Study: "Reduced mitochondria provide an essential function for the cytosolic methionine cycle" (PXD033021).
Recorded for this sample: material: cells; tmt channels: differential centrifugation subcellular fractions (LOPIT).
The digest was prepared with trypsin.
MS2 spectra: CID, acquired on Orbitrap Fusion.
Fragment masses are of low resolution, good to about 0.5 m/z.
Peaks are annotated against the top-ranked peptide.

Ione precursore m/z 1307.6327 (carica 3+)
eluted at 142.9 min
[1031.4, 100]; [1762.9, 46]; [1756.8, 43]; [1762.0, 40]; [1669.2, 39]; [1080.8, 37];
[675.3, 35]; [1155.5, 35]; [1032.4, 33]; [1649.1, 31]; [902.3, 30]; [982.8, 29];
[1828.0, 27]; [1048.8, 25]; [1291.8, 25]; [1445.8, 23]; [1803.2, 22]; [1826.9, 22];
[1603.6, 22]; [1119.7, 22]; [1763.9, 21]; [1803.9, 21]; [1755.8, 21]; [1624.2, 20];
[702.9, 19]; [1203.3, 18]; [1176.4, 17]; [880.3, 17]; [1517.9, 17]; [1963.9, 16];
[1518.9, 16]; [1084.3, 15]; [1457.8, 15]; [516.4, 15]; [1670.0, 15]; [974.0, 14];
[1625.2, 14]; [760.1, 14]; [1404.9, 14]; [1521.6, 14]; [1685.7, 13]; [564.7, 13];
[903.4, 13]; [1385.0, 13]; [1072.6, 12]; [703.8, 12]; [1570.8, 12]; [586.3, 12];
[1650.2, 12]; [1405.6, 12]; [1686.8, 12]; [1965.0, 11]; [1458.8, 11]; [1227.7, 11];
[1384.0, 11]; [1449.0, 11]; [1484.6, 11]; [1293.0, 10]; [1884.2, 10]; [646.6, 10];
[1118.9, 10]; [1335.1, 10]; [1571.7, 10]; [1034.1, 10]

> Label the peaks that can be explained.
[(1031.4, "b7"), (1762.9, "b13 isotope"), (1762.0, "b13"), (1080.8, "y20^2"), (675.3, "b4"), (1155.5, "y10"), (1032.4, "b7 isotope"), (1649.1, "b12"), (982.8, "y18^2"), (1828.0, "y17 isotope"), (1291.8, "b9"), (1445.8, "y26^2"), (1803.2, "b30^2"), (1826.9, "y17"), (1755.8, "y16"), (1624.2, "y29^2"), (1176.4, "b19^2"), (880.3, "y8"), (1517.9, "b11"), (1963.9, "y18"), (1518.9, "b11 isotope"), (1404.9, "b10"), (1521.6, "b25^2"), (1570.8, "y14"), (586.3, "y6"), (1650.2, "b12 isotope"), (1965.0, "y18 isotope"), (1384.0, "b23^2"), (1293.0, "b9 isotope"), (1571.7, "y14 isotope")]

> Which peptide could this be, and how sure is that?
(+229.16)-ENSDLNEPYLLMLPVHAANSEQAFQYMGPDAAR (0.99)